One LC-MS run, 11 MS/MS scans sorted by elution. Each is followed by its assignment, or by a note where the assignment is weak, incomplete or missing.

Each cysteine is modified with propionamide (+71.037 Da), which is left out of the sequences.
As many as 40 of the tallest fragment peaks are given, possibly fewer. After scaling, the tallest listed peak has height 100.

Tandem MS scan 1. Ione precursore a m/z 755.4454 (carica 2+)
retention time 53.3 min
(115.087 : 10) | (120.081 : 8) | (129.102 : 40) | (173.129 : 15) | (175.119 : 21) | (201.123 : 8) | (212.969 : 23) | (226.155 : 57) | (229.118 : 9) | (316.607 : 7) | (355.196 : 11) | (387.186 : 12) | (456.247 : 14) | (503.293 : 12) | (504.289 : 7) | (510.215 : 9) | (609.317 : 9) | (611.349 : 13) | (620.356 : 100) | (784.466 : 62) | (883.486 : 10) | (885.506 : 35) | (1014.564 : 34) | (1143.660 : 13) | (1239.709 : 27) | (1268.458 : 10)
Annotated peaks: y1 at 175.12 | y4 at 503.29 | y7 at 784.47 | y8 at 885.51 | y9 at 1014.56 | y11 at 1239.71 | y11(2+) at 620.36 | y11-18(2+) at 611.35 | a2 at 129.10 | int(PK) at 226.16 | int(PKE) at 355.20 | int(PKET) at 456.25
Best hit: VGIPKETPAITINR with an M+1 precursor - highly likely
Explained intensity: 74%; Backbone bonds with an ion: 6 of 13; Protein's organism: Bos taurus

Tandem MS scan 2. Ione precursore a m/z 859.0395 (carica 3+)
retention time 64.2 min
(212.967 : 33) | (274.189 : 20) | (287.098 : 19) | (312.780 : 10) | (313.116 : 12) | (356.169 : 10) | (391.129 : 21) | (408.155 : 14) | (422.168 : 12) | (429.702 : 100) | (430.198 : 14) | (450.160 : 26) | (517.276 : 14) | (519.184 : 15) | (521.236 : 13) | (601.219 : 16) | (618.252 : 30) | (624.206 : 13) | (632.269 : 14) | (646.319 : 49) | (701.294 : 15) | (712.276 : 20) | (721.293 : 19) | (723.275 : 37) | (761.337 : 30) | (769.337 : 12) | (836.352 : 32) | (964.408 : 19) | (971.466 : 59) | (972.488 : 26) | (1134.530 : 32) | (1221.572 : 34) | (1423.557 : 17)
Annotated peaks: y2 at 274.19 | y4 at 517.28 | y5 at 646.32 | y6 at 761.34 | y7(2+) at 429.70 | y8 at 971.47 | y9 at 1134.53 | y10 at 1221.57 | b3 at 287.10 | b4 at 450.16 | b5 at 624.21 | b6 at 723.28 | b7 at 836.35 | b8 at 964.41 | b12-18 at 1423.56 | a4 at 422.17 | int(QM(+15.99)D) at 391.13 | int(QM(+15.99)DQ) at 519.18
Best hit: N(+0.98)GNYCVLQM(+15.99)DQSYIPDENEVR - highly likely; NGN(+0.98)YCVLQM(+15.99)DQSYIPDENEVR - less likely
The fragments leave the site open.
Explained intensity: 68%; Backbone bonds with an ion: 14 of 20; Protein's organism: Bos taurus

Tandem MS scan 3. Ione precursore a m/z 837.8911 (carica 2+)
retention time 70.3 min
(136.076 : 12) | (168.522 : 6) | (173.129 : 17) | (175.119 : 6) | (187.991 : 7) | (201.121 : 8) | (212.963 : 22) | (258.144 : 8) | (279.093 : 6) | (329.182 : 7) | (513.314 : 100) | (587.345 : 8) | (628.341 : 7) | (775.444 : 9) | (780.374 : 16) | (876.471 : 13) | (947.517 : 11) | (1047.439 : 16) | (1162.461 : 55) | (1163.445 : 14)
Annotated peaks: y1 at 175.12 | y4 at 513.31 | y5 at 628.34 | y13(2+) at 780.37 | b2 at 279.09 | b9 at 1047.44 | b10 at 1162.46 | immonium Y at 136.08
Best hit: DYAAYNVLDDPQLR + a sodium ion in place of a proton (+21.982 Da) (site open) - about even

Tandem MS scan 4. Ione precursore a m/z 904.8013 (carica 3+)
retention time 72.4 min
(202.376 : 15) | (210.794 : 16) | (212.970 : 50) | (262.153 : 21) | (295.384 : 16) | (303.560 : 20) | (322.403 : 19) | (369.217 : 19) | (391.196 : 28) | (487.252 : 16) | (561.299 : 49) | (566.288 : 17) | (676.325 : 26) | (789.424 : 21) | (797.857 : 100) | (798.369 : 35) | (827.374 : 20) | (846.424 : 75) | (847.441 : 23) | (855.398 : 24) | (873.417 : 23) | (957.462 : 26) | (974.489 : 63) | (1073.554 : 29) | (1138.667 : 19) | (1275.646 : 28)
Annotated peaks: y3 at 391.20 | y5 at 561.30 | y6 at 676.33 | y7 at 789.42 | y8 at 846.42 | y4-17 at 487.25
Best hit: VRGHLPPPLAGSDPSIPSSGLDGLSER with an M+1 precursor - about even

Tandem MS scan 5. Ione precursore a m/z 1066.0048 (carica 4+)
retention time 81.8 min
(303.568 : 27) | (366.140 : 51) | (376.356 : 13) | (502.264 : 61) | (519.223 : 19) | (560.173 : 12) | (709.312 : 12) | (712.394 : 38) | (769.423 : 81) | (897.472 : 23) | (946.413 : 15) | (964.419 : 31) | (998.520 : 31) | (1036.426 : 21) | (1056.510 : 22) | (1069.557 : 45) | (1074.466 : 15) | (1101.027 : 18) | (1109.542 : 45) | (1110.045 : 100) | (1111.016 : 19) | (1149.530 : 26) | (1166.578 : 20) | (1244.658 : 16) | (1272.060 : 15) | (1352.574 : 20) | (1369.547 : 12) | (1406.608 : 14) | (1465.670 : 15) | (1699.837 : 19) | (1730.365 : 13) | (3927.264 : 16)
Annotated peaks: y4 at 502.26 | y6 at 712.39 | y7 at 769.42 | y8 at 897.47 | y9 at 998.52 | y10 at 1069.56 | y15 at 1699.84 | y20(2+) at 1109.54 | b8 at 946.41 | b10 at 1074.47 | b12 at 1352.57 | b13 at 1465.67 | y20-17(2+) at 1101.03 | y20(2+) 13C at 1110.05
Best hit: LISMNEEEGADYINANYIPGYNSPQEYIATQGPLPETR with an M+3 precursor - more likely than not; LISMNEEEGADYINANYIPGYN(+0.98)SPQEYIATQGPLPETR with an M+2 precursor - less likely
Either deamidation, or the instrument picked a heavier isotope.
Protein's organism: Bos taurus

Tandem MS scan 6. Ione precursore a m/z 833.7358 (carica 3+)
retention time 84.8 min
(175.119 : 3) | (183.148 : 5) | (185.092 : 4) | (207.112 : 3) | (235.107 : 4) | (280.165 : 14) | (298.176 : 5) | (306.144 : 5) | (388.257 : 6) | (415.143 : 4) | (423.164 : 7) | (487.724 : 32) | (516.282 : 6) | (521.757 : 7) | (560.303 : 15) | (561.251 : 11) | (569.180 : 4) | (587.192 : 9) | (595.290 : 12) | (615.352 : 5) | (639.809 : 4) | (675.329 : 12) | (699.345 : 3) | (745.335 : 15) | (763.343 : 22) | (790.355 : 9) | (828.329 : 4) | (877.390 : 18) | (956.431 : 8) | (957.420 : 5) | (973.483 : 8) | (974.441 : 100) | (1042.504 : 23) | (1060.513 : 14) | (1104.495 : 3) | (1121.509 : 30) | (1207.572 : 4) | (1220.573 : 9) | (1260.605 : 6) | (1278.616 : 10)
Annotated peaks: y3 at 388.26 | y5 at 560.30 | y6 at 675.33 | y7 at 790.36 | y8 at 877.39 | y9 at 974.44 | y9(2+) at 487.72 | y10 at 1121.51 | y10(2+) at 561.25 | y11 at 1220.57 | b8 at 763.34 | b10 at 973.48 | b11 at 1060.51 | b12 at 1207.57 | b13 at 1278.62 | y9-18 at 956.43 | y9-17 at 957.42 | b8-64 at 699.35 | b8-18 at 745.34 | b11-18 at 1042.50 | b13-18 at 1260.61 | int(PS) at 185.09 | int(SF-28) at 207.11 | int(SF) at 235.11 | int(TVP-18) at 280.17 | int(TVP) at 298.18 | int(SFA) at 306.14 | int(PSDD) at 415.14 | int(PISFA) at 516.28 | int(PSDDGD) at 587.19 | int(PISFAV) at 615.35
Best hit: GLGMGM(+15.99)TVPISFAVFPSDDGDLQK with an M+1 precursor - about even; GLGM(+15.99)GMTVPISFAVFPSDDGDLQK with an M+1 precursor - about even
The fragments leave the site open.

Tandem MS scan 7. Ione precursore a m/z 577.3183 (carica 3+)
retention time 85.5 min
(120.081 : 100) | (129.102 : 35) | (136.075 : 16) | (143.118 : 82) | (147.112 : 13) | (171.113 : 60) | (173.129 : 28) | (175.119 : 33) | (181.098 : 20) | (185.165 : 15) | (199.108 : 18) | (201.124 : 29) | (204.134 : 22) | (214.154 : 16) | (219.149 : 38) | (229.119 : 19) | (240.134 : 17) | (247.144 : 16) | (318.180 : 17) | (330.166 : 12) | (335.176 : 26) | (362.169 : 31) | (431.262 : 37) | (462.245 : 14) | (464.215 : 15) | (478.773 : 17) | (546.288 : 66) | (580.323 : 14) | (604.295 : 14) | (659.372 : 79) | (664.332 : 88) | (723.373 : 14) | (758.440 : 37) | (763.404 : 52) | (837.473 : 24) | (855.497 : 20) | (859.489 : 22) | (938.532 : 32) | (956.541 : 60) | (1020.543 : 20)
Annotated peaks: no assignments
Best hit: not identified

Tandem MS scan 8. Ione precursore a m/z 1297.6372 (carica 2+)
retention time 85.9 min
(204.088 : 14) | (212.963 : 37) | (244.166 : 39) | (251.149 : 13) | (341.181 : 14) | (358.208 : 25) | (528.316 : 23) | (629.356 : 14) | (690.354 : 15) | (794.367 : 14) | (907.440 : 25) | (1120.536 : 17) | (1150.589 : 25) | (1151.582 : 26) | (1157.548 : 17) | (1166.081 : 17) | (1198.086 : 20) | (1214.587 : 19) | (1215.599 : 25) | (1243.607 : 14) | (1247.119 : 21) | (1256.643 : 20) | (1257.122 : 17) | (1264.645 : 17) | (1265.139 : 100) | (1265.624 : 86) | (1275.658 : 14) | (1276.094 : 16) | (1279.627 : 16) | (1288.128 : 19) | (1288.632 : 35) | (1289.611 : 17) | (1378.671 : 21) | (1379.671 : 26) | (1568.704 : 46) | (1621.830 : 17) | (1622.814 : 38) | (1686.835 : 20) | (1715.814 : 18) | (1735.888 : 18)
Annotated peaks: y2 at 244.17 | y3 at 358.21 | y5 at 528.32 | y6 at 629.36 | y11 at 1214.59 | b7 at 794.37 | b8 at 907.44 | b12 at 1378.67 | y3-17 at 341.18 | y11-64 at 1150.59 | y15-64 at 1621.83 | parent-17(2+) at 1288.13 | y11 13C at 1215.60 | parent-17(2+) 13C at 1288.63 | b12 13C at 1379.67
Best hit: TPGTWNHITEQIGM(+15.99)FSFTGLNPK with an M+2 precursor - highly likely
Explained intensity: 34%; Backbone bonds with an ion: 7 of 22; Protein's organism: Bos taurus

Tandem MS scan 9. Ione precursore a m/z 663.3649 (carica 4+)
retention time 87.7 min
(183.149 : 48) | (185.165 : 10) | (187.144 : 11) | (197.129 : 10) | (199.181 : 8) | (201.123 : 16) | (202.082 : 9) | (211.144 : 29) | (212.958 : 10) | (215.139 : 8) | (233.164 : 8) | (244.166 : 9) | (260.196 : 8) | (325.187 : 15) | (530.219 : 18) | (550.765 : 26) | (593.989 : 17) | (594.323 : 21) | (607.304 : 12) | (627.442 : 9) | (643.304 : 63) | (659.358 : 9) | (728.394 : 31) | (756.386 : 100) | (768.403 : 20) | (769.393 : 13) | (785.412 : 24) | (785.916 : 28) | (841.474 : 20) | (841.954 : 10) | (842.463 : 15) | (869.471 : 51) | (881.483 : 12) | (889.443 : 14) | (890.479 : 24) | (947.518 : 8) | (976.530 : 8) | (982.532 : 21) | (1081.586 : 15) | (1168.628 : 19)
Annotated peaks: y2 at 260.20 | y6 at 768.40 | y7 at 881.48 | y8 at 982.53 | y10 at 1168.63 | y13(2+) at 728.39 | y14(2+) at 785.41 | y15(2+) at 841.95 | y16(2+) at 890.48 | y16(3+) at 593.99 | b4 at 530.22 | b5 at 643.30 | b6 at 756.39 | b7 at 869.47 | a7 at 841.47 | int(LP-28) at 183.15 | int(TL-28) at 187.14 | int(TL-18) at 197.13 | int(SL) at 201.12 | int(NS) at 202.08 | int(LP) at 211.14 | int(TL) at 215.14 | int(PIN) at 325.19 | y16(3+) 13C at 594.32 | y14(2+) 13C at 785.92 | y15(2+) 13C at 842.46
Best hit: RDEELILPINSSLSVTLHQDQLK with an M+2 precursor - almost certain
Explained intensity: 80%; Backbone bonds with an ion: 12 of 22; Protein's organism: Bos taurus

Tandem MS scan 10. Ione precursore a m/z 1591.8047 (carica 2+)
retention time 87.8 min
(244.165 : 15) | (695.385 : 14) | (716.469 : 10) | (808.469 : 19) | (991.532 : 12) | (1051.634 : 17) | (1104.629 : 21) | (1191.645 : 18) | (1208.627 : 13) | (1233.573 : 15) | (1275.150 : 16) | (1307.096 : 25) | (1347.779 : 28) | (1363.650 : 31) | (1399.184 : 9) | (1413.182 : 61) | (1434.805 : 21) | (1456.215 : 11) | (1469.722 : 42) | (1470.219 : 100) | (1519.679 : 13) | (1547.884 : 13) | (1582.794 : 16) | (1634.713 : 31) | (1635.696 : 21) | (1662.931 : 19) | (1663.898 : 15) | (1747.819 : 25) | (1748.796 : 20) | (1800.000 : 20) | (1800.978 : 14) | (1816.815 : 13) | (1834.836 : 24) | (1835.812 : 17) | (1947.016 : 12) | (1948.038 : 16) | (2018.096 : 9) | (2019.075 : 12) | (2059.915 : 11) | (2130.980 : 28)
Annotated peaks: y2 at 244.17 | y6 at 716.47 | y9 at 1051.63 | y12 at 1347.78 | y13 at 1434.81 | y14 at 1547.88 | y15 at 1662.93 | y16 at 1800.00 | y17 at 1947.02 | y18 at 2018.10 | b12 at 1519.68 | b13 at 1634.71 | b14 at 1747.82 | b15 at 1834.84 | b17 at 2059.92 | b18 at 2130.98 | b21(2+) at 1233.57 | b22(2+) at 1307.10 | b23(2+) at 1363.65 | b24(2+) at 1413.18 | b25(2+) at 1469.72 | y21-17(2+) at 1208.63 | b15-18 at 1816.82 | parent-17(2+) at 1582.79 | int(PTHFLV) at 695.39 | b25(2+) 13C at 1470.22
Best hit: IIYEDDQCLAFHDISPQAPTHFLVIPK with an M+1 precursor - almost certain
Explained intensity: 74%; Backbone bonds with an ion: 14 of 26

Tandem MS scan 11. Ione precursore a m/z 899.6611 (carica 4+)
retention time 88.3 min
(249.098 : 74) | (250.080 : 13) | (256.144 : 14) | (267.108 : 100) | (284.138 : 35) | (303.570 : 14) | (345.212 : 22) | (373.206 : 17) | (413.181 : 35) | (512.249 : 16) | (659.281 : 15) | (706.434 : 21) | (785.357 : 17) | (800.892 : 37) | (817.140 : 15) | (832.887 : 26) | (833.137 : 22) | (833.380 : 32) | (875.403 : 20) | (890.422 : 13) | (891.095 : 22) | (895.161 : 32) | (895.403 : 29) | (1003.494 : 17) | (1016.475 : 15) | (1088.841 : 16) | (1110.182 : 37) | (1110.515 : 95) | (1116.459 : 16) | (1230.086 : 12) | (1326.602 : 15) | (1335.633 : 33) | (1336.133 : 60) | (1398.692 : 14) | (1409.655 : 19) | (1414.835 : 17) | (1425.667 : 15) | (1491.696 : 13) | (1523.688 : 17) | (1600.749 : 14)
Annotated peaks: y8 at 875.40 | y9 at 1003.49 | y14 at 1600.75 | y14(2+) at 800.89 | y20(2+) at 1230.09 | y22(2+) at 1336.13 | y22(3+) at 891.10 | y23(2+) at 1409.66 | y25(2+) at 1523.69 | y27(3+) at 1110.52 | y27(4+) at 833.14 | b2 at 267.11 | y25-64(2+) at 1491.70 | b2-18 at 249.10 | parent-18(4+) at 895.16 | parent-17(4+) at 895.40 | int(PW-28) at 256.14 | int(PW) at 284.14 | int(PWE) at 413.18 | int(PWEV) at 512.25
Best hit: EHPWEVM(+15.99)PDLYFYR(+0.98)DPEEIEKEEQAAAEK - less likely; EHPWEVM(+15.99)PDLYFYRDPEEIEKEEQAAAEK with an M+1 precursor - less likely
Either deamidation, or the instrument picked a heavier isotope.

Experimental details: Taxonomy: Bos taurus. Peptides were generated by digestion with trypsin. The instrument was Q Exactive HF.